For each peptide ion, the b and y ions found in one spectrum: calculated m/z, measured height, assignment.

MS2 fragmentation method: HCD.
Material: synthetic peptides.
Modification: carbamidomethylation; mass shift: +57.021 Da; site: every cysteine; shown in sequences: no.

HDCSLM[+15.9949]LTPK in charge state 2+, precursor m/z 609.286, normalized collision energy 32
1080.506 11 "y9";
974.407 10 "b8";
965.479 9 "y8";
873.359 10 "b7";
805.449 2 "y7";
760.275 18 "b6";
613.240 17 "b5";
605.333 2 "y5";
500.156 6 "b4";
487.707 6 "b8²⁺";
458.297 2 "y4";
413.124 5 "b3";
380.641 13 "b6²⁺";
345.213 12 "y3";
307.124 4 "b5²⁺";
253.093 40 "b2";
244.166 100 "y2";
147.113 14 "y1"

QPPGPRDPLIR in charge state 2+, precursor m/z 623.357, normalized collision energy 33
1071.595 5 "b10";
1020.595 2 "y9";
748.374 60 "b7";
559.327 3 "y10²⁺";
510.801 5 "y9²⁺";
498.340 100 "y4";
288.203 1 "y2";
226.119 1 "b2";
175.119 19 "y1"

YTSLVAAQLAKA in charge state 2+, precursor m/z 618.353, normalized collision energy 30
1072.636 18 "y11";
971.588 95 "y10";
947.520 2 "b9";
884.556 22 "y9";
834.436 2 "b8";
771.472 86 "y8";
706.377 2 "b7";
672.404 100 "y7";
635.340 4 "b6";
601.367 36 "y6";
564.303 6 "b5";
530.330 12 "y5";
465.234 11 "b4";
402.271 14 "y4";
386.240 5 "y8²⁺";
352.150 16 "b3";
289.187 16 "y3";
265.118 60 "b2";
218.150 28 "y2"

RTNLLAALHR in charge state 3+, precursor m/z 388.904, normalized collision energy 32
740.441 6 "b7";
680.420 10 "y6";
669.404 11 "b6";
598.367 19 "b5";
567.336 89 "y5";
496.299 38 "y4";
485.283 100 "b4";
427.266 2 "b8²⁺";
425.262 22 "y3";
372.199 72 "b3";
312.178 22 "y2";
299.687 2 "b5²⁺";
284.172 4 "y5²⁺";
248.653 6 "y4²⁺";
213.135 5 "y3²⁺";
175.119 30 "y1";
156.593 4 "y2²⁺"

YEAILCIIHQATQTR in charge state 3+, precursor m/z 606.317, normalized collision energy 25
954.512 2 "y8";
841.427 4 "y7";
827.441 15 "y14²⁺";
762.919 100 "y13²⁺";
727.401 23 "y12²⁺";
704.369 3 "y6";
670.859 41 "y11²⁺";
614.317 16 "y10²⁺";
576.310 1 "y5";
534.301 2 "y9²⁺";
477.759 1 "y8²⁺";
477.234 3 "b4";
421.217 3 "y7²⁺";
364.150 12 "b3";
293.113 24 "b2"

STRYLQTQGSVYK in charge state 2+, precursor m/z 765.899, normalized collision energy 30
1384.686 44 "b12";
1221.622 91 "b11";
1186.610 13 "y10";
1122.554 31 "b10";
1035.522 12 "b9";
978.500 21 "b8";
910.463 8 "y8";
850.442 14 "b7";
782.404 15 "y7";
749.394 31 "b6";
681.357 11 "y6";
621.336 13 "b5";
561.781 13 "b10²⁺";
553.298 34 "y5";
496.277 11 "y4";
409.245 8 "y3";
345.188 13 "b3";
310.176 100 "y2";
147.113 46 "y1"

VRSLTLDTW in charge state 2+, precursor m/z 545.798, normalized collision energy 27
886.499 92 "b8";
785.452 100 "b7";
670.425 40 "b6";
557.341 24 "b5";
534.256 1 "y4";
456.293 10 "b4";
443.753 17 "b8²⁺";
421.172 3 "y3";
393.229 7 "b7²⁺";
343.209 2 "b3";
306.145 49 "y2";
256.177 4 "b2";
205.097 87 "y1"

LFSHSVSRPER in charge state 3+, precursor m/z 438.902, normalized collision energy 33
830.448 3 "y7";
601.307 52 "y10²⁺";
527.773 100 "y9²⁺";
484.257 24 "y8²⁺";
415.728 26 "y7²⁺";
401.214 13 "y3";
372.212 3 "y6²⁺";
322.677 1 "y5²⁺";
261.160 5 "b2";
175.119 16 "y1"

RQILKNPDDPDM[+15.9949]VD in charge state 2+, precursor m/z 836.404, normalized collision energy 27
1292.659 6 "b11";
1080.580 100 "b9";
1033.378 11 "y9";
965.553 17 "b8";
919.335 28 "y8";
769.885 44 "b13²⁺";
753.473 33 "b6";
720.351 28 "b12²⁺";
707.255 11 "y6";
646.833 17 "b11²⁺";
639.430 22 "b5";
592.228 72 "y5";
540.793 6 "b9²⁺";
511.335 11 "b4";
380.149 11 "y3"

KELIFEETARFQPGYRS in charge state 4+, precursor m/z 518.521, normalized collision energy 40
889.467 3 "b7";
854.416 17 "y7";
794.381 7 "y13²⁺";
760.424 21 "b6";
720.847 49 "y12²⁺";
707.347 8 "y6";
656.326 98 "y11²⁺";
648.327 19 "y16³⁺";
631.381 29 "b5";
609.330 4 "b10²⁺";
605.313 5 "y15³⁺";
591.804 100 "y10²⁺";
579.289 86 "y5";
541.281 40 "y9²⁺";
505.762 7 "y8²⁺";
498.265 6 "b12³⁺";
484.313 68 "b4";
482.236 30 "y4";
425.214 8 "y3";
380.716 8 "b6²⁺";
371.229 42 "b3";
290.148 18 "y5²⁺";
262.151 5 "y2";
258.145 36 "b2";
106.050 15 "y1"

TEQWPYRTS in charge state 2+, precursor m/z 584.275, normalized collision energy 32
937.453 19 "y7";
809.394 100 "y6";
623.315 5 "y5";
405.201 4 "y6²⁺";
359.156 5 "b3";
231.098 20 "b2"

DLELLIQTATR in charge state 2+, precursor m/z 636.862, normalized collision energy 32
1044.605 23 "y9";
802.478 76 "y7";
697.413 1 "b6";
689.394 100 "y6";
584.329 14 "b5";
576.310 48 "y5";
471.245 36 "b4";
448.251 19 "y4";
358.161 79 "b3";
347.204 8 "y3";
276.167 7 "y2";
229.118 80 "b2";
175.119 7 "y1"

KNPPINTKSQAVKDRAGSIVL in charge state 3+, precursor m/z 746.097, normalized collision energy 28
1343.764 2 "y13";
1128.674 3 "y11";
1057.636 4 "y10";
1054.595 15 "y20²⁺";
1053.095 3 "b20²⁺";
1003.561 5 "b19²⁺";
997.573 100 "y19²⁺";
958.568 5 "y9";
949.047 19 "y18²⁺";
947.019 2 "b18²⁺";
900.521 2 "y17²⁺";
874.992 2 "b16²⁺";
843.979 3 "y16²⁺";
830.473 3 "y8";
765.425 1 "b7";
715.446 3 "y7";
672.386 2 "y13²⁺";
639.862 1 "b12²⁺";
340.198 2 "b3";
243.145 13 "b2";
231.170 4 "y2";
132.102 5 "y1"

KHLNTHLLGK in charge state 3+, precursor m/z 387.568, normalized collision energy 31
895.536 19 "y8";
782.452 31 "y7";
731.395 16 "b6";
668.409 19 "y6";
567.361 16 "y5";
516.801 64 "y9²⁺";
507.796 5 "b9²⁺";
479.285 3 "b8²⁺";
448.272 13 "y8²⁺";
430.302 42 "y4";
422.743 26 "b7²⁺";
391.730 13 "y7²⁺";
366.201 32 "b6²⁺";
317.218 68 "y3";
284.184 11 "y5²⁺";
266.161 5 "b2";
204.134 100 "y2";
147.113 53 "y1"